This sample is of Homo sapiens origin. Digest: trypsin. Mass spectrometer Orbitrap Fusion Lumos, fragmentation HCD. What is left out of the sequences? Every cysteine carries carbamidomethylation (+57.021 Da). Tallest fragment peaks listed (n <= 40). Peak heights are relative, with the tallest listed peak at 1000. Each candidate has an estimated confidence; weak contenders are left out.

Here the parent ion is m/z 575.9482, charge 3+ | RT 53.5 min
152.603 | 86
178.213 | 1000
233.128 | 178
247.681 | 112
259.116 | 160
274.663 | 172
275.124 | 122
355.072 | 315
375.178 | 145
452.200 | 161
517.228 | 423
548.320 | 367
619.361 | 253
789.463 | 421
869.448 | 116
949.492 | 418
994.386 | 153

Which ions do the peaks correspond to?
548.320 y4
274.663 y4^2+
619.361 y5 +A
789.463 y7 +GI
949.492 y8 +C
275.124 b2 +HH
517.228 b4 +NQ
259.116 b4^2+
994.386 b8

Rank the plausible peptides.
HHNQPYCGIAPYIR [near certain]